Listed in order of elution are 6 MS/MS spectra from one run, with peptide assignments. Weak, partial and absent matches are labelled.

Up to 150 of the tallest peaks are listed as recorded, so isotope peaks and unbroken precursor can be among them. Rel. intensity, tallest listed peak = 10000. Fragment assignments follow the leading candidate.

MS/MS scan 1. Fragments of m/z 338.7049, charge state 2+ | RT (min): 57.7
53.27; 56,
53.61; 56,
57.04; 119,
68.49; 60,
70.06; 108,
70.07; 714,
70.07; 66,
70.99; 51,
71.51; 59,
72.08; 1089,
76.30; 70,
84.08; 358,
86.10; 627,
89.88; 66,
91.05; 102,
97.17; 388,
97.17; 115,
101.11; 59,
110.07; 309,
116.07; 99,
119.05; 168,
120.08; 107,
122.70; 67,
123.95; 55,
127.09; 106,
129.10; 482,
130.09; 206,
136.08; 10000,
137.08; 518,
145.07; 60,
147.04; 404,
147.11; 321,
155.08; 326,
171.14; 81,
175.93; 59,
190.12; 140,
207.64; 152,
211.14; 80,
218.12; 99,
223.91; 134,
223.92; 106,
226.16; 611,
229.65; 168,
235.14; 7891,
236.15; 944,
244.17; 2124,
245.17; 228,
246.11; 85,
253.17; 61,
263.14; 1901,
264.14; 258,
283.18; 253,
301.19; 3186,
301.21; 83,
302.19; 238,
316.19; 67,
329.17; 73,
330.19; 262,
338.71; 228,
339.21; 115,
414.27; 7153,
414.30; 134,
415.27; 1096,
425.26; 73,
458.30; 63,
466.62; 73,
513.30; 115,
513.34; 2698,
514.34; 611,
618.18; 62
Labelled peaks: no ion series assigned
Proposed sequence: unknown

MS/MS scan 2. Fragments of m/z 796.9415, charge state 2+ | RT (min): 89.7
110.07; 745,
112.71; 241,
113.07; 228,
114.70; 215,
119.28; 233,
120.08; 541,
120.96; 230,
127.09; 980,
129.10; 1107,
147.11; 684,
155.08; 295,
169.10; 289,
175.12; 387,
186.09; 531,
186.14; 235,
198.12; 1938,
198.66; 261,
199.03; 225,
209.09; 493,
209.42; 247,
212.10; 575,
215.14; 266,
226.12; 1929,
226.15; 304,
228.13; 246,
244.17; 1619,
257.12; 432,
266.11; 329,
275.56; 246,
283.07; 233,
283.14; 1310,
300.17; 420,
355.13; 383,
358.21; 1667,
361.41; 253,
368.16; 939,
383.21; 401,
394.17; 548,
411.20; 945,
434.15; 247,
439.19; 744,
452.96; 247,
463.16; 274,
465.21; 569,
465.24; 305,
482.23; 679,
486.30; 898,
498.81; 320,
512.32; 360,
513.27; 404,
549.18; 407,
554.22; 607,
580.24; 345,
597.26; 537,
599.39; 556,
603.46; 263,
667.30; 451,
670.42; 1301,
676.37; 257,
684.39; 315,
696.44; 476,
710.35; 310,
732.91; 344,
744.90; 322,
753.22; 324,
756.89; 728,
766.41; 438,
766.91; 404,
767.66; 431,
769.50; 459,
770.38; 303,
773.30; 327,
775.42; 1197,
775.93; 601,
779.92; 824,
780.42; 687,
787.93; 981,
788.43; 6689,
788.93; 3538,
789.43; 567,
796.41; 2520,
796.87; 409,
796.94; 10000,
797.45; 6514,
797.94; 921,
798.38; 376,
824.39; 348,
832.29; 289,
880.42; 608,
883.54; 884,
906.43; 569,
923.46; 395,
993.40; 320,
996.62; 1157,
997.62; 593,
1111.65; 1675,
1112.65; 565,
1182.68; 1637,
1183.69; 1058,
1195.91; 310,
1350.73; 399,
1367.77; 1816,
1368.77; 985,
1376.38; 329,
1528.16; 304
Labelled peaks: no ion series assigned
Proposed sequence: no peptide assigned

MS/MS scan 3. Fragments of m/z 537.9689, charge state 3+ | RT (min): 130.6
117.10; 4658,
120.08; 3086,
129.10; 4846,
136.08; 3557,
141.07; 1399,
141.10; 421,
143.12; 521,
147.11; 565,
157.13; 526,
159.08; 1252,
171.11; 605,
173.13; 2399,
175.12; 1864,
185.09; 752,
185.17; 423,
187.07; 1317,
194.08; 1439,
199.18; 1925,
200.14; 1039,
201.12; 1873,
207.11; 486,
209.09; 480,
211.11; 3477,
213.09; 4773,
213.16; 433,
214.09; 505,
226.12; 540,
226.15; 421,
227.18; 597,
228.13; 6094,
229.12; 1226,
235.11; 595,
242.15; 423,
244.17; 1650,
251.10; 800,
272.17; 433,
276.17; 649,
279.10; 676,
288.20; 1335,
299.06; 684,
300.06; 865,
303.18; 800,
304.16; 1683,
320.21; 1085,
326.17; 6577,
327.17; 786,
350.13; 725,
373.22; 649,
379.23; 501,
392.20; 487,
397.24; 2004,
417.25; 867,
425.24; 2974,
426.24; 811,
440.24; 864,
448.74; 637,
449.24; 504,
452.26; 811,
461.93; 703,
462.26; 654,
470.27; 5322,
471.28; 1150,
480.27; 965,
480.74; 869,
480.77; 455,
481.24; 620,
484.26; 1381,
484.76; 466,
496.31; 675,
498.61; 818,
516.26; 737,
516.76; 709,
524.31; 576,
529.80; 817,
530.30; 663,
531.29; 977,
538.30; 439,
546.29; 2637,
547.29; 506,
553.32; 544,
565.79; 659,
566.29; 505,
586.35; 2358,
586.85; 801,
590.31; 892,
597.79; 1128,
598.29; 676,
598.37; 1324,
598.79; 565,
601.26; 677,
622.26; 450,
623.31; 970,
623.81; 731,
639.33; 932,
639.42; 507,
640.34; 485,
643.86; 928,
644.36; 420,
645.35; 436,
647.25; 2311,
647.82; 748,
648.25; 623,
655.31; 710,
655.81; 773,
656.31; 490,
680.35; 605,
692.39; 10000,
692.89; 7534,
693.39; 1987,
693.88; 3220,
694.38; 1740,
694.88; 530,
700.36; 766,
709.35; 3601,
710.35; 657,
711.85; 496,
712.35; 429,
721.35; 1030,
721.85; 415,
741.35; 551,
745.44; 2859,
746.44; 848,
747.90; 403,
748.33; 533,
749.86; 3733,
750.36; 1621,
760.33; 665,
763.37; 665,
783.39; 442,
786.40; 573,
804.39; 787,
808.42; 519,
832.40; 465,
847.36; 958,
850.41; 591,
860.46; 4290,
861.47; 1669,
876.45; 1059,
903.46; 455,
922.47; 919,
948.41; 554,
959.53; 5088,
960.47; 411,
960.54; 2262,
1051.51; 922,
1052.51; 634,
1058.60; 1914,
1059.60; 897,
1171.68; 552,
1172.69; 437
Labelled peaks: y(12) 2+ (692.39), y(12) 2+ isotope (692.89), internal-PDL (326.17), b(2) (228.13), y(4) (470.27), y(8) (959.53), y(7) (860.46), b(2)-NH3 (211.11), imm. F (120.08), internal-PDLV (425.24), y(6) (745.44), y(10) 2+ (586.35), y(8) isotope (960.54), y(12) 2+ 2nd isotope (693.39), y(9) (1058.60), y(1) (175.12), y(7) isotope (861.47), y(5) (598.37), y(4) isotope (471.28), a(2) (200.14), y(8) 2+ (480.27), internal-PDLVVD (639.33), y(11) 2+ (643.86), y(9) isotope (1059.60), y(6) isotope (746.44), y(9) 2+ (529.80), internal-PDLV isotope (426.24), y(4)-H2O (452.26), y(10) 2+ isotope (586.85), internal-PDL isotope (327.17), y(12) 3+ (461.93), y(9) 2+ isotope (530.30), y(12) 3+ isotope (462.26), y(3) (373.22), internal-PDLVV (524.31), y(10) (1171.68), internal-PDLVVD isotope (640.34), y(8) 2+ isotope (480.77), y(10) isotope (1172.69), y(2) (272.17), y(11) 2+ isotope (644.36), y(13)-NH3 2+ (747.90)
Proposed sequence: VQPDLVVDFKPTPR selected as M+1
Conf.: 90%
Apparently also in the isolation window: LGFDKENVYEELR (3+, m/z 537.94): b(2) (171.11), y(2) (288.20), y(3) (417.25), y(4) (546.29), y(5) (709.35), b(7) (804.39), y(6) (808.42), b(8) (903.46), y(7) (922.47), y(8) (1051.51)

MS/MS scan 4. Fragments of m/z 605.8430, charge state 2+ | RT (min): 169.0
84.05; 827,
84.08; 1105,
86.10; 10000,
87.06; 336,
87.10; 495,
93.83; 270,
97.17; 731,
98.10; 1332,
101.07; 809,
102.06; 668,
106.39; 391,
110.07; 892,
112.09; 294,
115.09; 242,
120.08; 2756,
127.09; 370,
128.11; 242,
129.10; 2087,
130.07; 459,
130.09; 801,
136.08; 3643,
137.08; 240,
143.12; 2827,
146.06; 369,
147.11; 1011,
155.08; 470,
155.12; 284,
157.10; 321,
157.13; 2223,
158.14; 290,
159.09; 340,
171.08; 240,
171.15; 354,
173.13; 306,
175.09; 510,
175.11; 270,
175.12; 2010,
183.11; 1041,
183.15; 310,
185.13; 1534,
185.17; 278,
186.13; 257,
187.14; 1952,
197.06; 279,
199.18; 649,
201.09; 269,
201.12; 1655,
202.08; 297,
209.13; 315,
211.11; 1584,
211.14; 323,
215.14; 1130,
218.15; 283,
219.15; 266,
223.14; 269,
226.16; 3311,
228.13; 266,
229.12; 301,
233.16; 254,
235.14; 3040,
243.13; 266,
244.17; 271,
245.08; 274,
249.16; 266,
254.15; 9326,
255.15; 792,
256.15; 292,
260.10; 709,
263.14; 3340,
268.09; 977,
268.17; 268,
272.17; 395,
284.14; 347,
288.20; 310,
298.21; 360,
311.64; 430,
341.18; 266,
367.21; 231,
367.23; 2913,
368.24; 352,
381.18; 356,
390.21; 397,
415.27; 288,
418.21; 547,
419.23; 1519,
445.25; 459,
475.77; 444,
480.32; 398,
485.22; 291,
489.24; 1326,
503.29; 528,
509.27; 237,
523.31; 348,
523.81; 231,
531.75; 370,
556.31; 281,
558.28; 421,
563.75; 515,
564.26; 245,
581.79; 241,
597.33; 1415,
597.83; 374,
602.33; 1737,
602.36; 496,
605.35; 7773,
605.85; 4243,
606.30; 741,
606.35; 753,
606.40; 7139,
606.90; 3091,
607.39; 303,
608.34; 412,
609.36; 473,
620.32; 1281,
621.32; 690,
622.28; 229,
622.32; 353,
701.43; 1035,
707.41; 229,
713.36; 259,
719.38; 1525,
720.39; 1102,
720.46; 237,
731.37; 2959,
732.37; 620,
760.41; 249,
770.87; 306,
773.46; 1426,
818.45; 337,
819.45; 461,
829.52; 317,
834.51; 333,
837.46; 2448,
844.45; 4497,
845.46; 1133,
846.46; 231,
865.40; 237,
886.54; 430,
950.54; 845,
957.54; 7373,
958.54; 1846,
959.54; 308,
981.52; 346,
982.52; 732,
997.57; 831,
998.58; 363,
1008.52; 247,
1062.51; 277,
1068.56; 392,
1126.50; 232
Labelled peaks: no ion series assigned
Proposed sequence: no confident match
Several fragments fit a peptide of similar m/z: AIIASNIM(ox)YVVGQYPR (3+, m/z 604.32): y(1) (175.12), b(2) (185.13), y(2) (272.17), b(3) (298.21), y(5) (620.32), y(6) (719.38), y(7) (818.45), y(8) (981.52)

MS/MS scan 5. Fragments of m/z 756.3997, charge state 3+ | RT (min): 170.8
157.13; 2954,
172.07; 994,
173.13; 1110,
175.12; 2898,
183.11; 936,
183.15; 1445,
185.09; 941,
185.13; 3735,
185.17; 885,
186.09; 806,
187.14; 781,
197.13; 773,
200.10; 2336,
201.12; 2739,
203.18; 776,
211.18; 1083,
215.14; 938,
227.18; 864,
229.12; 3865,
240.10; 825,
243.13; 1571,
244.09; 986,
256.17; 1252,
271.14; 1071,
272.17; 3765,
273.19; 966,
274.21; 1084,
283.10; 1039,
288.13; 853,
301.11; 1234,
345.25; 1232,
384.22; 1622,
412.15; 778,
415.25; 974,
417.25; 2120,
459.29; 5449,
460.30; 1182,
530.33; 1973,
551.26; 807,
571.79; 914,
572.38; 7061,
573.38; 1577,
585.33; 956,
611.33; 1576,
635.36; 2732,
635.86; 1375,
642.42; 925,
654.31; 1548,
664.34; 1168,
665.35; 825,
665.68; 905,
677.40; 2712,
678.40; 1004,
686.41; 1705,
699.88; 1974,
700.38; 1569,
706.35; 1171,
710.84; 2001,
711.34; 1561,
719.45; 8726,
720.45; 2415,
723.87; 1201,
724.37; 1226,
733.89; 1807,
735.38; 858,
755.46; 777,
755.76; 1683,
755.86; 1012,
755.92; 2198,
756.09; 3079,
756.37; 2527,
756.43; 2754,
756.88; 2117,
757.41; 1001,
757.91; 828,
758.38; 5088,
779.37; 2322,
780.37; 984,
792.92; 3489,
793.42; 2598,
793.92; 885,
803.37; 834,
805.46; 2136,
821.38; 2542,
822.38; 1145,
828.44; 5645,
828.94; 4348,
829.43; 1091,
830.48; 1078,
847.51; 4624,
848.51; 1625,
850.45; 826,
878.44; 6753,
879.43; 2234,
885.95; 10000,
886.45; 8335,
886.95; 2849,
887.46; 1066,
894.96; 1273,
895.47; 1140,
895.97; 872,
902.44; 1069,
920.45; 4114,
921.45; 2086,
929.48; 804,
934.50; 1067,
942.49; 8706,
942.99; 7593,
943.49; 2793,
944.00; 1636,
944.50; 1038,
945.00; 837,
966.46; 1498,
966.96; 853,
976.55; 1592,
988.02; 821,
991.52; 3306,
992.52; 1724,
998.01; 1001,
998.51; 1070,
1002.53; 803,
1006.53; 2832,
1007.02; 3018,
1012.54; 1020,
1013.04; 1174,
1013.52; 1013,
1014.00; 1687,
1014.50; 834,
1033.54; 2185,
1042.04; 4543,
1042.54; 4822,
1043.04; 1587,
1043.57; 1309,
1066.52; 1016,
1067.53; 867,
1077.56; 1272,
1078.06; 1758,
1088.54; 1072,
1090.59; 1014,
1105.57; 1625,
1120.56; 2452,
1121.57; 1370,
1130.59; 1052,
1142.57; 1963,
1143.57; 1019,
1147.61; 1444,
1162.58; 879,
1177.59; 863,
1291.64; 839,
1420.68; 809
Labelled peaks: y(15) 2+ (885.95), y(16) 2+ (942.49), y(15) 2+ isotope (886.45), y(16) 2+ isotope (942.99), y(14) 2+ (828.44), y(18) 2+ isotope (1042.54), y(18) 2+ (1042.04), y(14) 2+ isotope (828.94), b(2) (185.13), y(13) 2+ (792.92), y(17) 2+ isotope (1007.02), a(2) (157.13), y(1) (175.12), y(15) 2+ 2nd isotope (886.95), y(17) 2+ (1006.53), y(16) 2+ 2nd isotope (943.49), y(11) 2+ (635.36), y(13) 2+ isotope (793.42), y(18)-NH3 2+ (1033.54), y(12) 2+ (699.88), y(19) 2+ isotope (1078.06), y(16) 2+ 3rd isotope (944.00), b(4) (384.22), y(18) 2+ 2nd isotope (1043.04), y(12) 2+ isotope (700.38), y(11) 2+ isotope (635.86), y(19) 2+ (1077.56), b(3) (256.17), y(14) 2+ 2nd isotope (829.43), internal-AAQ (271.14), y(17)-NH3 2+ isotope (998.51), y(15) 2+ 3rd isotope (887.46), y(17)-NH3 2+ (998.01), y(13) 2+ 2nd isotope (793.92), y(6) (735.38), b(16)-NH3 2+ (850.45)
Proposed sequence: LAAQLDAWEARPPIPSQTFR
Conf.: 99%

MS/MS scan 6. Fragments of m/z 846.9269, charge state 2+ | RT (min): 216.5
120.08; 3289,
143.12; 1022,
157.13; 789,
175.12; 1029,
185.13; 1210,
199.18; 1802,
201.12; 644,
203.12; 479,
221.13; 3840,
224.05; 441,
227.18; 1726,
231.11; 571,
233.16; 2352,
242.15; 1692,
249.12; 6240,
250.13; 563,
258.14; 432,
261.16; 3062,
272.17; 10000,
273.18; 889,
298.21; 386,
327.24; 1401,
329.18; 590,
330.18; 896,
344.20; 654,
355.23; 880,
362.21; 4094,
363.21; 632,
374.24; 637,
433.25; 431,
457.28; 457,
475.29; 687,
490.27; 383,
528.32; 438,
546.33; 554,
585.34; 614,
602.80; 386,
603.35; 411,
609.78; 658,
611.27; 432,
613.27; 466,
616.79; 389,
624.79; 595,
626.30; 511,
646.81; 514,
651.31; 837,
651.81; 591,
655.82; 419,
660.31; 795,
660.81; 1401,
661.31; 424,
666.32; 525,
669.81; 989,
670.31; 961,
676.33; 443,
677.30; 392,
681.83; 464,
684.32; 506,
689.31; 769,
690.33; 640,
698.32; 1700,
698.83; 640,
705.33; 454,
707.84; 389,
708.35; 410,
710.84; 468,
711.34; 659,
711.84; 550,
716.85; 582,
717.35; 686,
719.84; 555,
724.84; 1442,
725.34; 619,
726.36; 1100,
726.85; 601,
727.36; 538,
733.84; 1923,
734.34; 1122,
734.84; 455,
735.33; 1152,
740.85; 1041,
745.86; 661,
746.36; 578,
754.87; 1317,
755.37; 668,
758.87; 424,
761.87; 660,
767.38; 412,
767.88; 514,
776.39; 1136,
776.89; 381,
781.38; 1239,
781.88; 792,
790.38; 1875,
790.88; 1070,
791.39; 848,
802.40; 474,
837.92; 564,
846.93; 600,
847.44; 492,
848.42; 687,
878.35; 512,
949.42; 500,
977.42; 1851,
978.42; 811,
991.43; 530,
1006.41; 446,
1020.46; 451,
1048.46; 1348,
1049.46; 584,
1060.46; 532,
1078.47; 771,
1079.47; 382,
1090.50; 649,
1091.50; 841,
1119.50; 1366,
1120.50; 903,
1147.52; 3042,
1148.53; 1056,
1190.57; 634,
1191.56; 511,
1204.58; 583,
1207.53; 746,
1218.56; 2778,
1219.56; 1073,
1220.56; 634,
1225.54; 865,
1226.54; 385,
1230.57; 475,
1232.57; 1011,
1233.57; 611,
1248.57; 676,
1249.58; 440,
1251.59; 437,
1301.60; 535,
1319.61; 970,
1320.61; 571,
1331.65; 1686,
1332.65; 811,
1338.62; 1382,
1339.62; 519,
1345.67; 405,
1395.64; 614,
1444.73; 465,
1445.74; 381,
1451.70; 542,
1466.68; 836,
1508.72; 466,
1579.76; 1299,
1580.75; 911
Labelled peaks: no ion series assigned
Proposed sequence: not identified

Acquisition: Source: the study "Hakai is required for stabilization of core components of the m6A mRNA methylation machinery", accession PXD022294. The sample analysed here came from Drosophila melanogaster. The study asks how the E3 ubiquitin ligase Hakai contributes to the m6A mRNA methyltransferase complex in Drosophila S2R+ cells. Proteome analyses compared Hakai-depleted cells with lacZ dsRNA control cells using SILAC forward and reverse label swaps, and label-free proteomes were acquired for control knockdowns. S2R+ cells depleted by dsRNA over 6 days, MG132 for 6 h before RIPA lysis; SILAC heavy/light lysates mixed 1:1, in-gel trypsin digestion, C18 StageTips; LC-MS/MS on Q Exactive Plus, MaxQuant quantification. Experimental condition: strain: S2R+; material: cells; genotype: control knockdown (lacZ dsRNA). The protease here was trypsin. Spectra from Q Exactive Plus, fragmentation method HCD.